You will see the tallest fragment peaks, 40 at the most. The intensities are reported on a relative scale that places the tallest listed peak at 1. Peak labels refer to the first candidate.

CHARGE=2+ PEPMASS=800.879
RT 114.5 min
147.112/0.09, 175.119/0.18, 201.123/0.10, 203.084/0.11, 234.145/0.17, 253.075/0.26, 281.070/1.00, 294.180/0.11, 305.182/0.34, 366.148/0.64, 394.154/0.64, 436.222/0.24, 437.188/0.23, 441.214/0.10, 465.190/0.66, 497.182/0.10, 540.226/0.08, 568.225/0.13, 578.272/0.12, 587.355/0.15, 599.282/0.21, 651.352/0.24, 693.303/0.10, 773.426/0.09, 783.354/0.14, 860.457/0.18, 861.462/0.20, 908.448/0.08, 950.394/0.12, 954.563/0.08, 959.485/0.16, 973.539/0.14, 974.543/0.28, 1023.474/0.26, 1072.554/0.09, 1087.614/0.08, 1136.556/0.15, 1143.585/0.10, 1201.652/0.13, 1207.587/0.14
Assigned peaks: 147.112 y1, 294.180 y2, 441.214 y3, 651.352 y5, 908.448 y7, 1023.474 y8, 1136.556 y9, 1207.587 y10, 281.070 b2, 394.154 b3, 465.190 b4, 578.272 b5, 693.303 b6, 950.394 b8, 587.355 y5-CH4SO, 1072.554 y9-CH4SO, 253.075 a2
Top hit: C[+39.9949]HLAIDEQPLM[+15.9949]FK
Certainty: 0.75
Could also be: something else, 0.25

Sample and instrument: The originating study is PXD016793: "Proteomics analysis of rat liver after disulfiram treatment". Sampled organism(s): Rattus norvegicus. Liver homogenized in sodium deoxycholate buffer, reduced/alkylated (TCEP, chloroacetamide), trypsin digested, SDB-RPS StageTip cleanup; nanoLC C18 120 min gradient, Q Exactive HF-X DDA top20 HCD positive mode; MaxQuant LFQ. Experimental condition: strain: Sprague-Dawley; material: liver; treatment: none (standard diet alone); dose: 0 mg/kg body weight; medium: standard diet; time: 12 weeks. Enzymatic digestion was performed using trypsin. How were the ions fragmented? By HCD.